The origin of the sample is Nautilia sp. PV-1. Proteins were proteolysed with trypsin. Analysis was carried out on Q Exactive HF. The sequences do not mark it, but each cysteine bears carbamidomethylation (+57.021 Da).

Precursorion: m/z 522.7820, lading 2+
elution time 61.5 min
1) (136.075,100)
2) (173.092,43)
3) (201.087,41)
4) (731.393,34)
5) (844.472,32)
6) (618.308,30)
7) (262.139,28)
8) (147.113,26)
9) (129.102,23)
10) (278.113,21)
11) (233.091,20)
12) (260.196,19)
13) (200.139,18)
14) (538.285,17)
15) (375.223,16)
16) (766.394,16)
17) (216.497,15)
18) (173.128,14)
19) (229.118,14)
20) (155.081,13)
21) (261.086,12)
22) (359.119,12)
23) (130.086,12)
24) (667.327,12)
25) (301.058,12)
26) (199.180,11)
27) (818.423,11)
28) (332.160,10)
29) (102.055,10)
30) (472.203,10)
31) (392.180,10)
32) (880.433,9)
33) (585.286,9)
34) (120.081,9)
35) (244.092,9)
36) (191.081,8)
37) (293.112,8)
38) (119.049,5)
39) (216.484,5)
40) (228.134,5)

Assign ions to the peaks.
immonium E at 102.055 | y1-H2O at 129.102 | y1-NH3 at 130.086 | y1 at 147.113 | a2 at 173.092 | b2 at 201.087 | y2 at 260.196 | internal-NED at 359.119 | y3 at 375.223 | internal-INED at 472.203 | y5 at 618.308 | y6 at 731.393 | y7 at 844.472 | b8-H2O at 880.433

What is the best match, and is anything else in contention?
AEIINEDIK
Confidence: 0.99